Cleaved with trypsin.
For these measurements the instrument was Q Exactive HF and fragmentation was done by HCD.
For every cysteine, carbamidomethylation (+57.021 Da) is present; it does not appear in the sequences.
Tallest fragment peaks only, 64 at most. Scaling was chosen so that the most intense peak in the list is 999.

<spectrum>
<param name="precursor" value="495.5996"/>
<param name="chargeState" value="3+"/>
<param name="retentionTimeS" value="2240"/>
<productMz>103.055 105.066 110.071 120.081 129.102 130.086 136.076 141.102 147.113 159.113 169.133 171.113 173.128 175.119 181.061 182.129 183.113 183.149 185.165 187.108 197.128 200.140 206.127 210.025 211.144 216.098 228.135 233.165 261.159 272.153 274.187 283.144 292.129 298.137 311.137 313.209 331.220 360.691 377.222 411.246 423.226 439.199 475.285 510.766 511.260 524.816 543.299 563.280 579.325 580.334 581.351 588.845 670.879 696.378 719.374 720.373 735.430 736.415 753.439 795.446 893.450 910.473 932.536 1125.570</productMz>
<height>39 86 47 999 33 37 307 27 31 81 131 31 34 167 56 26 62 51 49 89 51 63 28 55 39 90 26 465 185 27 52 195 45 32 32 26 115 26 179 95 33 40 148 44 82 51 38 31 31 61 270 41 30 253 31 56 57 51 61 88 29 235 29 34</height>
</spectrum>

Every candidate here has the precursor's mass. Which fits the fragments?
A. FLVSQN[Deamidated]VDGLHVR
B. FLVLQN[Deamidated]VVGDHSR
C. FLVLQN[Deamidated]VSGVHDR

FLVSQN[Deamidated]VDGLHVR (A).

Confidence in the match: 99%
Peak labels: 110.071 is Imm-H, 120.081 is Imm-F, 159.113 is internal VS-CO, 171.113 is internal GL, 175.119 is y1, 187.108 is internal VS, 206.127 is y3^2, 216.098 is internal SQ, 233.165 is a2, 261.159 is b2, 274.187 is y2, 411.246 is y3, 510.766 is y9-H2O^2, 511.260 is y9-NH3^2, 563.280 is y10^2, 581.351 is y5, 696.378 is y6, 795.446 is y7, 893.450 is y8-NH3, 910.473 is y8, 1125.570 is y10